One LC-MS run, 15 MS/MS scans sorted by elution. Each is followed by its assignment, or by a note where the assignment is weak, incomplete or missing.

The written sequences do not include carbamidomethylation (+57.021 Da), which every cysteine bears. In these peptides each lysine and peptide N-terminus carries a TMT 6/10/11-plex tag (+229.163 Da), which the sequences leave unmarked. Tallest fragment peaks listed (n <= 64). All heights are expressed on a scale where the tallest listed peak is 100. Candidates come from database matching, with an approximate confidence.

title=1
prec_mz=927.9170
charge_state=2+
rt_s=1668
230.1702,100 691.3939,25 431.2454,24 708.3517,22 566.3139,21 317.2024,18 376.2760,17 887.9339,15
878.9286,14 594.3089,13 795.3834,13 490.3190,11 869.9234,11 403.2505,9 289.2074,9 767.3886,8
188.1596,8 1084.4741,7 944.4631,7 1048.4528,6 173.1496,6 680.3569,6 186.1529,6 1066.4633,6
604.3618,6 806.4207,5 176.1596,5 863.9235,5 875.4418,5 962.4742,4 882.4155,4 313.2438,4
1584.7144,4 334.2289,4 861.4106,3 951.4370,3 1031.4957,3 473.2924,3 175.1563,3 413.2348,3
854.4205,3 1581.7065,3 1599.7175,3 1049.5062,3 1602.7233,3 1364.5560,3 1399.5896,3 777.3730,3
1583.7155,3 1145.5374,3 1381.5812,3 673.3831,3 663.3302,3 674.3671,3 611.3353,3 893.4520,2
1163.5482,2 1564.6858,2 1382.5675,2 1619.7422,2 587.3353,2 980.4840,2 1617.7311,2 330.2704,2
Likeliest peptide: SNYNSSS(+79.97)DSNNK (90%) / SNYNSS(+79.97)SDSNNK (5%)
Too few site-determining ions to place the modification firmly.
Elemental formula: C66[13C]8H118N19[15N]2O32P
Precursor mass error: -0.2 ppm
Source protein: CRAL/TRIO domain-containing protein, putative (PF3D7_0920700, Q8I2U6)
Precursor neutral mass: 1853.819 Da
Interpreted peaks under the best match:
- y1+, 376.28
- y2+, 490.32
- y3+, 604.36
- y4+, 691.39
- y5+, 806.42
- b1+, 317.20
- b2+, 431.25
- b3+, 594.31
- b4+, 708.35
- b5+, 795.38
- b6+, 882.42
- y2-NH3+, 473.29
- y3-NH3+, 587.34
- y4-H2O+, 673.38
- y4-NH3+, 674.37
- y6-H3PO4+, 875.44
- y7-H3PO4+, 962.47
- y8-H3PO4+, 1049.51
- y9-H3PO4+, 1163.55
- b2-H2O+, 413.23
- b5-H2O+, 777.37
- b7-H3PO4+, 951.44
- b8-H3PO4+, 1066.46
- b11-H3PO4+, 1381.58
- a1+, 289.21
- a2+, 403.25
- a3+, 566.31
- a4+, 680.36
- a5+, 767.39
- a6+, 854.42
- precursor-H3PO4++, 878.93
- whole tag, 230.17

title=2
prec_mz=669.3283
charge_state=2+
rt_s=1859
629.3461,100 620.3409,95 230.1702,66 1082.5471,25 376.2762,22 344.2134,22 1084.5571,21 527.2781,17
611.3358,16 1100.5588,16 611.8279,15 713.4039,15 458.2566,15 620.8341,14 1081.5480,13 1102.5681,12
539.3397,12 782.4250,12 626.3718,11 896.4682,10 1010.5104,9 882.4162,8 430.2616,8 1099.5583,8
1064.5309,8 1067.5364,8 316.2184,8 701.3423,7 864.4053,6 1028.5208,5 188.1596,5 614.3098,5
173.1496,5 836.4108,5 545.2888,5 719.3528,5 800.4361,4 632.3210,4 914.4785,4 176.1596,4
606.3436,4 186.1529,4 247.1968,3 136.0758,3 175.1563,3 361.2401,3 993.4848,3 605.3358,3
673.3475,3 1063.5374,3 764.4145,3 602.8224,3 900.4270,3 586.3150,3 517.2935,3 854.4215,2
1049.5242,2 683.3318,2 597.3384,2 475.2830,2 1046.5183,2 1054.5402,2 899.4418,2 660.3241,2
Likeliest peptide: NNS(+79.97)SSYK (75%) / NNSS(+79.97)SYK (20%)
Too few site-determining ions to place the modification firmly.
Precursor neutral mass: 1336.642 Da
Interpreted peaks under the best match:
- y1+, 376.28
- y2+, 539.34
- y3+, 626.37
- y4+, 713.40
- b1+, 344.21
- b2+, 458.26
- y5-H3PO4+, 782.43
- y6-H3PO4+, 896.47
- b3-H3PO4+, 527.28
- b4-H3PO4+, 614.31
- b5-H3PO4+, 701.34
- b6-H3PO4+, 864.41
- a1+, 316.22
- a2+, 430.26
- precursor-H3PO4++, 620.34
- precursor-H2O++, 660.32
- Imm-Y, 136.08
- whole tag, 230.17

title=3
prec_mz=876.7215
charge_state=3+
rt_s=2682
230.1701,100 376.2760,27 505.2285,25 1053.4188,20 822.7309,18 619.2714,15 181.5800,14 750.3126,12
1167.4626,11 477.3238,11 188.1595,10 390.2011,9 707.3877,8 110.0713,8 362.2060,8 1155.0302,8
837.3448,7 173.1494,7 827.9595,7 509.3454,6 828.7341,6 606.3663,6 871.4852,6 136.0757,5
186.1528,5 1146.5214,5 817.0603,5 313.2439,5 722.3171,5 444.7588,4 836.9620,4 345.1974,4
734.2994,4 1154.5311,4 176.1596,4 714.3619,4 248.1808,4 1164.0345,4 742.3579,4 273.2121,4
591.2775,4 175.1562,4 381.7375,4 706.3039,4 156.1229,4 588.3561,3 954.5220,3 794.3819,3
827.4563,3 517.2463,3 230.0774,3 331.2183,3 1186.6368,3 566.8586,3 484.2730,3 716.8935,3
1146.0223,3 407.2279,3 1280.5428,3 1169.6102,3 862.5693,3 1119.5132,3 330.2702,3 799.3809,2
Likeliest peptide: CDNMSTDNLSQM(+15.99)GS(+79.97)RETK (80%) / CDNMSTDNLS(+79.97)QM(+15.99)GSRETK (15%)
Too few site-determining ions to place the modification firmly.
Source protein: Uncharacterized protein (PF3D7_1366300, A0A5K1K933)
Precursor neutral mass: 2627.143 Da
Interpreted peaks under the best match:
- y1+, 376.28
- y2+, 477.32
- y3+, 606.37
- y4++, 381.74
- b1+, 390.20
- b2+, 505.23
- b3+, 619.27
- b4+, 750.31
- b5+, 837.34
- b7+, 1053.42
- b8+, 1167.46
- b9+, 1280.54
- y3-H2O+, 588.36
- y6-H3PO4++, 444.76
- a1+, 362.21
- a3+, 591.28
- a4+, 722.32
- whole tag, 230.17

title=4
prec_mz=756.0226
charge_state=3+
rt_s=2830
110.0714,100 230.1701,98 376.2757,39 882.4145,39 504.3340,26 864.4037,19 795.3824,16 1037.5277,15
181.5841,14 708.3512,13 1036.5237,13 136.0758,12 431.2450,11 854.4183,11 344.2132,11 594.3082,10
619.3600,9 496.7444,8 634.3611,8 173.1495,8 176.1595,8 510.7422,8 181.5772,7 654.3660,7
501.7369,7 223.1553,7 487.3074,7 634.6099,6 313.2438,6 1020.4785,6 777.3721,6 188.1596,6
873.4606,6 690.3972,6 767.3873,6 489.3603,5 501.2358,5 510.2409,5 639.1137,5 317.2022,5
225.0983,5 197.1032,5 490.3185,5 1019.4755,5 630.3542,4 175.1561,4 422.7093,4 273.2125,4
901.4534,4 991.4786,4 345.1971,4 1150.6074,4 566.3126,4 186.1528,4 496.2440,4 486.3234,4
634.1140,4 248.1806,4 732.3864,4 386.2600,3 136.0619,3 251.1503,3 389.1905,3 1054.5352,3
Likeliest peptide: NSYNSSHIYS(+79.97)NADQK (98%)
Elemental formula: C88[13C]8H147N24[15N]2O35P
Precursor mass error: -0.4 ppm
Source protein: Uncharacterized protein (PF3D7_1139800, Q8IHW8)
Precursor neutral mass: 2265.046 Da
Interpreted peaks:
- y1+, 376.28
- y2+, 504.33
- y3+, 619.36
- y4+, 690.40
- b1+, 344.21
- b2+, 431.25
- b3+, 594.31
- b4+, 708.35
- b5+, 795.38
- b6+, 882.41
- b7+, 1019.48
- b7++, 510.24
- y2-H2O+, 486.32
- y2-NH3+, 487.31
- y6-H3PO4+, 873.46
- y7-H3PO4+, 1036.52
- b5-H2O+, 777.37
- b6-H2O+, 864.40
- b7-H2O++, 501.24
- a3+, 566.31
- a5+, 767.39
- a6+, 854.42
- a7+, 991.48
- internal SH-CO, 197.10
- internal HI-CO, 223.16
- internal SH, 225.10
- internal HI, 251.15
- Imm-H, 110.07
- Imm-Y, 136.08
- whole tag, 230.17
- b7-H2O++ 13C, 501.74
- y7-H3PO4+ 13C, 1037.53

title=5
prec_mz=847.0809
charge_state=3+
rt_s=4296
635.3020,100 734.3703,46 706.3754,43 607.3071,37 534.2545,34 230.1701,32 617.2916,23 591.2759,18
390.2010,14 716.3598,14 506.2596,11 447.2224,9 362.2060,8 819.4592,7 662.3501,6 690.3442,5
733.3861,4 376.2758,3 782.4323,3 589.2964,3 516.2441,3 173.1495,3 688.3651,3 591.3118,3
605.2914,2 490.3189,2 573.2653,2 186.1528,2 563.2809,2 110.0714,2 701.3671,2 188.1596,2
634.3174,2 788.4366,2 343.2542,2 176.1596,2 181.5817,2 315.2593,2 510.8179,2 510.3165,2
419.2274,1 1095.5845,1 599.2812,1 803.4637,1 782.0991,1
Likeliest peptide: INEDS(+79.97)TVGVT(+79.97)DKGDNK (45%) / INEDS(+79.97)T(+79.97)VGVTDKGDNK (35%) / INEDST(+79.97)VGVT(+79.97)DKGDNK (10%)
Too few site-determining ions to place the modification firmly.
Source protein: SNF2 helicase, putative (PF3D7_0624600, C6KT82)
Precursor neutral mass: 2538.221 Da
Interpreted peaks under the best match:
- y1+, 376.28
- y2+, 490.32
- y5++, 510.32
- b1+, 343.25
- b4+, 701.37
- a1+, 315.26
- whole tag, 230.17
- y5++ 13C, 510.82

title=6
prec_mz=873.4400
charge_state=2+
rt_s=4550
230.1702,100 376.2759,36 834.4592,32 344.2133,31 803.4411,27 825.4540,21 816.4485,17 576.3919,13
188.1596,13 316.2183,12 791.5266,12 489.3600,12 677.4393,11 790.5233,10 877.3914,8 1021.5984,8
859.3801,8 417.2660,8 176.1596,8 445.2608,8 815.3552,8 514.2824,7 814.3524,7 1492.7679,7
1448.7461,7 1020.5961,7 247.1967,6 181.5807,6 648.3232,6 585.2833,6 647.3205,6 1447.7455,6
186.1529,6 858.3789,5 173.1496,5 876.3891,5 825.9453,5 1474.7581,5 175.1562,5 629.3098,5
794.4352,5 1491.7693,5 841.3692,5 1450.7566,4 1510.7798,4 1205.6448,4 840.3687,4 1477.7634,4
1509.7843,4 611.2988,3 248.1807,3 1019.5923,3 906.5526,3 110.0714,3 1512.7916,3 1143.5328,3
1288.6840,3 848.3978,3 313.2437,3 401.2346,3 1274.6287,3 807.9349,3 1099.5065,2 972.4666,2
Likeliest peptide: NTS(+79.97)DNDLTSLK (98%)
Elemental formula: C64[13C]8H123N16[15N]2O29P
Precursor mass error: +0.3 ppm
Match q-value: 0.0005
Source protein: AP2/ERF domain-containing protein PFD0985w (PFD0985w, Q8I1N6)
Precursor neutral mass: 1744.865 Da
Interpreted peaks:
- y1+, 376.28
- y2+, 489.36
- y3+, 576.39
- y4+, 677.44
- y5+, 790.52
- y7+, 1019.59
- b1+, 344.21
- b2+, 445.26
- b3-H3PO4+, 514.28
- b4-H3PO4+, 629.31
- b6-H3PO4+, 858.38
- a1+, 316.22
- a2+, 417.27
- whole tag, 230.17

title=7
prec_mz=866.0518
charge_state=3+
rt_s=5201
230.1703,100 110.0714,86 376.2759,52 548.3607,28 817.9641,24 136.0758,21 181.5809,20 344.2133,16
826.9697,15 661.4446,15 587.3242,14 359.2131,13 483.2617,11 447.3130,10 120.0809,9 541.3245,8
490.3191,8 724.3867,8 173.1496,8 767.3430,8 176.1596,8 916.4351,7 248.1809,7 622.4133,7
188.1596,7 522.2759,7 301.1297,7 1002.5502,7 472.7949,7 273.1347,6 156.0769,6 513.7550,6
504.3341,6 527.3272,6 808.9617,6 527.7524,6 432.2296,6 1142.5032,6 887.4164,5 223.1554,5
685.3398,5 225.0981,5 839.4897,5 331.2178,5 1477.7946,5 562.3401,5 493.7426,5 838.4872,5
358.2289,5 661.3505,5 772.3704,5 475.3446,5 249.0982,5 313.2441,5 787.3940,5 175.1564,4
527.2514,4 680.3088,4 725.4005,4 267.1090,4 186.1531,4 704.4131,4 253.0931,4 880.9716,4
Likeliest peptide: EYYSNASDFSGT(+79.97)S(+79.97)HLTAK (25%) / EYYSNAS(+79.97)DFSGTS(+79.97)HLTAK (20%) / EYYSNASDFS(+79.97)GTS(+79.97)HLTAK (20%) / EYYSNAS(+79.97)DFS(+79.97)GTSHLTAK (10%)
Too few site-determining ions to place the modification firmly.
Precursor neutral mass: 2595.134 Da
Interpreted peaks under the best match:
- y1+, 376.28
- y2+, 447.31
- y3+, 548.36
- y4+, 661.44
- b1+, 359.21
- b2+, 522.28
- b3+, 685.34
- b4+, 772.37
- a1+, 331.22
- Imm-H, 110.07
- Imm-F, 120.08
- Imm-Y, 136.08
- whole tag, 230.17

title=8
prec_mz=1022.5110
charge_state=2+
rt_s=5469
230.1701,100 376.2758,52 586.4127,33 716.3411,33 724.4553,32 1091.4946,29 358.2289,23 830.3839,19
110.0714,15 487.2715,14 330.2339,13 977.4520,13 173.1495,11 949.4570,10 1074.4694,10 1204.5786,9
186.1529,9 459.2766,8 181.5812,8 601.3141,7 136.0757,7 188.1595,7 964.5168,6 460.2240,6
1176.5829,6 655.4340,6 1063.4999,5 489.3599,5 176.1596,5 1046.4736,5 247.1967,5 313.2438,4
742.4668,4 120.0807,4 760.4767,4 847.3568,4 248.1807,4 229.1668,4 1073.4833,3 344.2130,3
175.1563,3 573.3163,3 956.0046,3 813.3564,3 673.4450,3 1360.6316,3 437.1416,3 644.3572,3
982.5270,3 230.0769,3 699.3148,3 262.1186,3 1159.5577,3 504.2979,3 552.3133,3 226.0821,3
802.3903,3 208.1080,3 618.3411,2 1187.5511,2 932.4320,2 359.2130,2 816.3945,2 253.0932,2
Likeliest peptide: QENDNFNIS(+79.97)SPLK (75%) / QENDNFNISS(+79.97)PLK (25%)
Too few site-determining ions to place the modification firmly.
Source protein: NE-rich protein (PF3D7_0723800, Q8IBL5)
Precursor neutral mass: 2043.007 Da
Interpreted peaks under the best match:
- y1+, 376.28
- y2+, 489.36
- y3+, 586.41
- y4+, 673.45
- b1+, 358.23
- b2+, 487.27
- b3+, 601.31
- b4+, 716.34
- b5+, 830.38
- b6+, 977.45
- b7+, 1091.49
- b8+, 1204.58
- y4-H2O+, 655.43
- y5-H3PO4+, 742.47
- b4-NH3+, 699.31
- b5-NH3+, 813.36
- b7-H2O+, 1073.48
- b7-NH3+, 1074.47
- b8-NH3+, 1187.55
- b10-H3PO4+, 1360.63
- a1+, 330.23
- a2+, 459.28
- a3+, 573.32
- a5+, 802.39
- a6+, 949.46
- a7+, 1063.50
- a8+, 1176.58
- internal ND, 230.08
- internal NF, 262.12
- Imm-F, 120.08
- whole tag, 230.17

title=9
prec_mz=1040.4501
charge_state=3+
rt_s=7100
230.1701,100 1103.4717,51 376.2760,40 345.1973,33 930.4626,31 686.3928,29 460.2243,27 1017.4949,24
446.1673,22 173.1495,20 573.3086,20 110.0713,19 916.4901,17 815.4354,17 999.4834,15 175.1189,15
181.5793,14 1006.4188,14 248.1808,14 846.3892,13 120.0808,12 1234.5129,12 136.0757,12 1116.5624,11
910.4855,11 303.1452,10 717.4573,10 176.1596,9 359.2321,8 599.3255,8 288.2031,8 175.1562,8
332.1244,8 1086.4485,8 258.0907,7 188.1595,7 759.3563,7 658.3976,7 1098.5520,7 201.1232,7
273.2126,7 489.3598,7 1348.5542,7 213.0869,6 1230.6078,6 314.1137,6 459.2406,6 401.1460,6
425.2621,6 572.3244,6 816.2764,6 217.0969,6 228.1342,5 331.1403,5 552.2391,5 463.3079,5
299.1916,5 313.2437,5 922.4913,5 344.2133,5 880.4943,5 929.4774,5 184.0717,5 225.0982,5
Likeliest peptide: NDLLEDSVNS(+79.97)FDLNMPCSCSSHLR (85%) / NDLLEDS(+79.97)VNSFDLNMPCSCSSHLR (10%)
Too few site-determining ions to place the modification firmly.
Elemental formula: C122[13C]4H201N35[15N]O48PS3
Precursor mass error: -3.6 ppm
Source protein: AP2 domain transcription factor AP2-EXP (PF3D7_1466400, Q8IKH2)
Precursor neutral mass: 3118.328 Da
Interpreted peaks under the best match:
- y1+, 175.12
- y2+, 288.20
- y3+, 425.26
- y5+, 599.33
- y6+, 759.36
- y7+, 846.39
- y8+, 1006.42
- y9+, 1103.47
- y9++, 552.24
- y10+, 1234.51
- y11+, 1348.55
- b1+, 344.21
- b2+, 459.24
- b3+, 572.32
- b6+, 929.48
- y9-NH3+, 1086.45
- b7-NH3+, 999.48
- b8-NH3+, 1098.55
- Imm-H, 110.07
- Imm-F, 120.08
- whole tag, 230.17

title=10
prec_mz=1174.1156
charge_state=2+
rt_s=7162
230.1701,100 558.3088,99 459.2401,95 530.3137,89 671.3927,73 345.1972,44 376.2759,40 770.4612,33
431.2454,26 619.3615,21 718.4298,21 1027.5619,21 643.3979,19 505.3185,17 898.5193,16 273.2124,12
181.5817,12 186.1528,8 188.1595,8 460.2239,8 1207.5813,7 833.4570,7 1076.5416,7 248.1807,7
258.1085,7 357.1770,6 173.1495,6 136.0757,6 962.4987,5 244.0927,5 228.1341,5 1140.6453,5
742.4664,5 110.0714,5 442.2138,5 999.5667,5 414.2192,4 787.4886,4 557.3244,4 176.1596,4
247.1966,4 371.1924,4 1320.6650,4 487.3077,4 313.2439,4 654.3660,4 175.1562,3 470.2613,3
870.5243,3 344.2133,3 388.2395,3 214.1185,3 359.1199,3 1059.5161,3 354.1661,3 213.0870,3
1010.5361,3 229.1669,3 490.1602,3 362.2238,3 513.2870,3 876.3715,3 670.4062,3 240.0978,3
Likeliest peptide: DNVIVQEIMNEDVNEK (99%)
Elemental formula: C94[13C]8H169N23[15N]2O35S
Precursor mass error: +1.0 ppm
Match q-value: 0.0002
Source protein: Mature parasite-infected erythrocyte surface antigen (PF3D7_0500800, Q8I492)
Precursor neutral mass: 2346.217 Da
Interpreted peaks:
- y1+, 376.28
- y2+, 505.32
- y3+, 619.36
- y4+, 718.43
- y5+, 833.46
- y6+, 962.50
- y7+, 1076.54
- y8+, 1207.58
- y9+, 1320.67
- b1+, 345.20
- b2+, 459.24
- b3+, 558.31
- b4+, 671.39
- b5+, 770.46
- b6+, 898.52
- b7+, 1027.56
- b8+, 1140.65
- y2-H2O+, 487.31
- y7-NH3+, 1059.52
- b2-NH3+, 442.21
- b4-NH3+, 654.37
- b7-NH3+, 1010.54
- a2+, 431.25
- a3+, 530.31
- a4+, 643.40
- a5+, 742.47
- a6+, 870.52
- a7+, 999.57
- internal NV, 214.12
- internal VQ, 228.13
- internal QE-H2O, 240.10
- internal NE, 244.09
- internal QE, 258.11
- internal VQE, 357.18
- internal NED, 359.12
- internal QEI, 371.19
- internal IVQE, 470.26
- internal MNED, 490.16
- whole tag, 230.17

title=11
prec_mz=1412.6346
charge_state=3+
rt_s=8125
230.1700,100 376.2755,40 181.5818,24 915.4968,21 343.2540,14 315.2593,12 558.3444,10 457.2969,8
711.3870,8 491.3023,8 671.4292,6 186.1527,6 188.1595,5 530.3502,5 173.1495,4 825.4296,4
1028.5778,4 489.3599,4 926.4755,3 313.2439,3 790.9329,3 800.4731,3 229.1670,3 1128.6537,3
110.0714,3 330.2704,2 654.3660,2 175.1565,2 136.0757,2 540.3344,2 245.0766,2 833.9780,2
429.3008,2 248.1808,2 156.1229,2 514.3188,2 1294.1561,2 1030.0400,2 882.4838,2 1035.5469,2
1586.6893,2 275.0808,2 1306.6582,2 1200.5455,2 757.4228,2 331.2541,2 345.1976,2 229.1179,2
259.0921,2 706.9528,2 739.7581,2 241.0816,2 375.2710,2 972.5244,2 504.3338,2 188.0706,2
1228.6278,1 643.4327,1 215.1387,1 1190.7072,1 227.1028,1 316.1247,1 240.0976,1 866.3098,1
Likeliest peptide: INTIEDIVRNNS(+79.97)LS(+79.97)YNGLEDEEQNCTNGYDK (55%) / INTIEDIVRNNS(+79.97)LSY(+79.97)NGLEDEEQNCTNGYDK (40%)
Too few site-determining ions to place the modification firmly.
Source protein: NAD(+) kinase (PF3D7_0913300, Q8I319)
Precursor neutral mass: 4234.882 Da
Interpreted peaks under the best match:
- y1+, 376.28
- y2+, 491.30
- y3+, 654.37
- y4+, 711.39
- y5+, 825.43
- y6+, 926.48
- y8+, 1200.55
- y11+, 1586.69
- b1+, 343.25
- b2+, 457.30
- b3+, 558.34
- b4+, 671.43
- b5+, 800.47
- b6+, 915.50
- b7+, 1028.58
- b3-H2O+, 540.33
- b12-H3PO4++, 790.93
- a1+, 315.26
- a2+, 429.30
- a3+, 530.35
- a4+, 643.43
- internal TI, 215.14
- internal DI, 229.12
- internal EE-H2O, 241.08
- internal ED, 245.08
- internal EE, 259.09
- internal NC, 275.08
- Imm-Y, 136.08
- whole tag, 230.17

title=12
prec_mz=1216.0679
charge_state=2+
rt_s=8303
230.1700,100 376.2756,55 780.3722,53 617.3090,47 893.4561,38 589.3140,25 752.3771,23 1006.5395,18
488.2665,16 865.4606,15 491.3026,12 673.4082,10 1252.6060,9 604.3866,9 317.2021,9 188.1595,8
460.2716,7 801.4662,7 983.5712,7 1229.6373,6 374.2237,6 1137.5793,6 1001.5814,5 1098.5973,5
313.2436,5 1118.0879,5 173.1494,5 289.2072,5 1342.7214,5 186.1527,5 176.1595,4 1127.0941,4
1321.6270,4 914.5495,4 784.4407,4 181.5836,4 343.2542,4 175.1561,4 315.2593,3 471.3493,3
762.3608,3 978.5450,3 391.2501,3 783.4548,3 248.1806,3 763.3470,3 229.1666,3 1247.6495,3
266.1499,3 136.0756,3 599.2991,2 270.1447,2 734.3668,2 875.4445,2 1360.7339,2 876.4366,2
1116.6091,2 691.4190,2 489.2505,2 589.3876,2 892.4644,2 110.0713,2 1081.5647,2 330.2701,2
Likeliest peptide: SGNEYIIMDS(+79.97)IQS(+79.97)LDK (99%)
Elemental formula: C93[13C]8H167N21[15N]2O39P2S
Precursor mass error: +0.7 ppm
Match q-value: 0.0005
Source protein: Putative E3 ubiquitin-protein ligase protein PFF1365c (PFF1365c, C6KTB7)
Precursor neutral mass: 2430.121 Da
Interpreted peaks:
- y1+, 376.28
- y2+, 491.30
- y3+, 604.39
- b1+, 317.20
- b2+, 374.22
- b3+, 488.27
- b4+, 617.31
- b5+, 780.37
- b6+, 893.46
- b7+, 1006.54
- b8+, 1137.58
- b9+, 1252.61
- y4-H3PO4+, 673.41
- y5-H3PO4+, 801.47
- y6-H3PO4+, 914.55
- b4-H2O+, 599.30
- b5-H2O+, 762.36
- b5-NH3+, 763.35
- b6-H2O+, 875.44
- b6-NH3+, 876.44
- b10-H3PO4+, 1321.63
- a1+, 289.21
- a3+, 460.27
- a4+, 589.31
- a5+, 752.38
- a6+, 865.46
- a7+, 978.55
- Imm-Y, 136.08
- whole tag, 230.17

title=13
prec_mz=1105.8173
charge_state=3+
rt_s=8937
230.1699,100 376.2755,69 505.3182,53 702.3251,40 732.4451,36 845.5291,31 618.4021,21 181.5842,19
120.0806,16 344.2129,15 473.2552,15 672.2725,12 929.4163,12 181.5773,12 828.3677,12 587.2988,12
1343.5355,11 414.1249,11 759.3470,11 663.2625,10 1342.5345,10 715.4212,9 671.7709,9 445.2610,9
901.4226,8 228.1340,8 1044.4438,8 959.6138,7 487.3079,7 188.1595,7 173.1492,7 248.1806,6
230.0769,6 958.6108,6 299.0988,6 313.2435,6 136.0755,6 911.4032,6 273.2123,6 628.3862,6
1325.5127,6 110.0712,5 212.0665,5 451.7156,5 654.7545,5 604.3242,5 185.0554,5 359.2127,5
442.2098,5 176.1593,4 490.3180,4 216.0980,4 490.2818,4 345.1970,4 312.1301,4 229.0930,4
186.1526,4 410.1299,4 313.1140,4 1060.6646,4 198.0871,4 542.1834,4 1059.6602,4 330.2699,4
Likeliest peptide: NENDGS(+79.97)TDS(+79.97)NDLFDDNNTIINIEK (75%) / NENDGST(+79.97)DS(+79.97)NDLFDDNNTIINIEK (20%)
Too few site-determining ions to place the modification firmly.
Source protein: Uncharacterized protein (PF3D7_1034500, Q8IJ65)
Precursor neutral mass: 3314.430 Da
Interpreted peaks under the best match:
- y1+, 376.28
- y2+, 505.32
- y3+, 618.40
- y4+, 732.45
- y5+, 845.53
- y6+, 958.61
- y7+, 1059.66
- b1+, 344.21
- b2+, 473.26
- b3+, 587.30
- b4+, 702.33
- b5+, 759.35
- y2-H2O+, 487.31
- y4-NH3+, 715.42
- b6-H3PO4+, 828.37
- b7-H3PO4+, 929.42
- b8-H3PO4+, 1044.44
- a2+, 445.26
- internal NT-H2O, 198.09
- internal NT, 216.10
- internal IN, 228.13
- internal NN, 229.09
- internal ND, 230.08
- Imm-F, 120.08
- whole tag, 230.17
- y6+ 13C, 959.61
- y7+ 13C, 1060.66

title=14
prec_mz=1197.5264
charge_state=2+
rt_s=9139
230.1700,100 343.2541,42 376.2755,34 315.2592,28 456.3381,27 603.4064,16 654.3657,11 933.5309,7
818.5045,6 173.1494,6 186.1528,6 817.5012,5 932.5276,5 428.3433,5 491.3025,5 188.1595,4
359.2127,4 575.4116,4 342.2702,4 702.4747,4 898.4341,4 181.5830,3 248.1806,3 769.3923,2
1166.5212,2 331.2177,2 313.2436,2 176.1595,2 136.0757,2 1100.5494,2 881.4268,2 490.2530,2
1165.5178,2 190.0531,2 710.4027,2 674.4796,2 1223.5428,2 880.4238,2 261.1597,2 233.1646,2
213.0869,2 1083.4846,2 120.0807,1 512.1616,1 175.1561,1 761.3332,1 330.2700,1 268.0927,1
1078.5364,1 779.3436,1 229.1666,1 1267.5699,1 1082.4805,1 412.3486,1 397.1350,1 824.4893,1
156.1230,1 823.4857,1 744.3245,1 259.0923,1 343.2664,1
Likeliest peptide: IIFVDDT(+79.97)TS(+79.97)DEDYDK (55%) / IIFVDDTT(+79.97)S(+79.97)DEDYDK (35%) / IIFVDDT(+79.97)T(+79.97)SDEDYDK (10%)
Too few site-determining ions to place the modification firmly.
Source protein: CTP synthase (PF3D7_1410200, Q8ILZ3)
Precursor neutral mass: 2393.038 Da
Interpreted peaks under the best match:
- y1+, 376.28
- y2+, 491.30
- y3+, 654.37
- y4+, 769.39
- y5+, 898.43
- b1+, 343.25
- b2+, 456.34
- b3+, 603.41
- b4+, 702.47
- b5+, 817.50
- b6+, 932.53
- y5-H2O+, 880.42
- y7-H3PO4+, 1082.48
- a1+, 315.26
- a2+, 428.34
- a3+, 575.41
- a4+, 674.48
- internal IF-CO, 233.16
- internal IF, 261.16
- Imm-F, 120.08
- Imm-Y, 136.08
- whole tag, 230.17
- y5-H2O+ 13C, 881.43
- y7-H3PO4+ 13C, 1083.48

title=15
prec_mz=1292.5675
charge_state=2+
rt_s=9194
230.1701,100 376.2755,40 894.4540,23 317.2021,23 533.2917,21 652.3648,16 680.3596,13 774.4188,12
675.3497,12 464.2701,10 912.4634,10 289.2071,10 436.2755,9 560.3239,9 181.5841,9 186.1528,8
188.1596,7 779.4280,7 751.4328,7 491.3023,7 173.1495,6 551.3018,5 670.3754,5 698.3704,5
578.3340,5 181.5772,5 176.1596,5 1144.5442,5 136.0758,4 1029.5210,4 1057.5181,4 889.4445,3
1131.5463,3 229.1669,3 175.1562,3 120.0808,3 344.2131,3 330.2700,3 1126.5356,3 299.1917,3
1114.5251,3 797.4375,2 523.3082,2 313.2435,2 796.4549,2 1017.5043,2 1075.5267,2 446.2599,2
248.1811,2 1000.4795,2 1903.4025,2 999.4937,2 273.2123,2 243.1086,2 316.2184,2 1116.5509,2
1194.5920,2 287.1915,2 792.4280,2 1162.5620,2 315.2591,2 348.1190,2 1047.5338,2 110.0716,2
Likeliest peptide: SFSFVDYS(+79.97)LNQDVDS(+79.97)DK (99%)
Elemental formula: C102[13C]8H166N22[15N]2O43P2
Precursor mass error: -0.8 ppm
Source protein: Atypical protein kinase, ABC-1 family, putative (PF3D7_1414500, A0A144A1E4)
Precursor neutral mass: 2583.120 Da
Interpreted peaks:
- y1+, 376.28
- y2+, 491.30
- b1+, 317.20
- b2+, 464.27
- b3+, 551.30
- b4+, 698.37
- b5+, 797.44
- b6+, 912.46
- b7+, 1075.53
- y3-H3PO4+, 560.32
- y4-H3PO4+, 675.35
- y5-H3PO4+, 774.42
- y6-H3PO4+, 889.44
- y7-H3PO4+, 1017.50
- y8-H3PO4+, 1131.55
- b2-H2O+, 446.26
- b3-H2O+, 533.29
- b4-H2O+, 680.36
- b5-H2O+, 779.43
- b6-H2O+, 894.45
- b7-H2O+, 1057.52
- b8-H3PO4+, 1144.54
- a1+, 289.21
- a2+, 436.28
- a3+, 523.31
- a4+, 670.38
- a7+, 1047.53
- internal NQ, 243.11
- Imm-F, 120.08
- Imm-Y, 136.08
- whole tag, 230.17

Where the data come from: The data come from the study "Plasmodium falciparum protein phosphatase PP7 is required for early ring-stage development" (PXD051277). The sample derives from Plasmodium falciparum 3D7. Sample details: strain: 3D7 DiCre PP7-HA:loxP; material: schizonts (saponin-lysed parasite pellet); medium: RPMI 1640 with Albumax II in human erythrocytes; extract: SMOAC phosphopeptide enrichment, basic reversed-phase fractionation; tmt channels: vehicle (DMSO) vs rapamycin-induced PP7 disruption, 5 each; fraction: fraction 4. Protease for the digest: trypsin. MS instrument: Orbitrap Eclipse | fragmentation: HCD.